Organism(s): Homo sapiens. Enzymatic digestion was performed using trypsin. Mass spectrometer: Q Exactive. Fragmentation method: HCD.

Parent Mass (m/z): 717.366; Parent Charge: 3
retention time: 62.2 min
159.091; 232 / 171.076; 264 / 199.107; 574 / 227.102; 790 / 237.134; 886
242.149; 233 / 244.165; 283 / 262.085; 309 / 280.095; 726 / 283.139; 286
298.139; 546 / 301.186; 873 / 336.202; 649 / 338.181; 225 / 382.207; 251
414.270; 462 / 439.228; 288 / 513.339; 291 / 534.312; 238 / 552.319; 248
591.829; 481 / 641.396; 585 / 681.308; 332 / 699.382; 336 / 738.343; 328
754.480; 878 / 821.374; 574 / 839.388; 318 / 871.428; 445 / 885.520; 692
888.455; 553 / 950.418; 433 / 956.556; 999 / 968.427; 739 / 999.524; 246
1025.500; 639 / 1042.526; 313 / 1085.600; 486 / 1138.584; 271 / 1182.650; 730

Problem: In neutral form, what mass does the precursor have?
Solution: First m/z − 1.00728, then × 3: 2149.076 Da.

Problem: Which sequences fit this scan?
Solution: VHVSEEGTEPEAMLQVLGPK, 99%

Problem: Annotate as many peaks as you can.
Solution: {"y9": 956.556, "b2": 237.134, "y7": 754.480, "y3": 301.186, "EP internal": 227.102, "b9": 968.427, "y11": 1182.650, "y8": 885.520, "b3": 336.202, "y6": 641.396, "b8-H2O": 821.374, "EP-CO internal": 199.107, "PEA internal": 298.139, "y10": 1085.600, "y11++": 591.829, "y4": 414.270, "b9-H2O": 950.418, "b7": 738.343, "b8": 839.388, "y5": 513.339, "y2": 244.165, "LQ internal": 242.149}

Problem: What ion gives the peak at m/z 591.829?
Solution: The signal at m/z 591.829 corresponds to y11++, namely the last 11 residues (PEAMLQVLGPK), charge 2+.

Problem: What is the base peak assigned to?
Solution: The ion y9 gives the peak at m/z 956.556; it corresponds to the last 9 residues (AMLQVLGPK), charge 1+.

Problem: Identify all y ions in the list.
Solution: y2, y3, y4, y5, y6, y7, y8, y9, y10 and y11.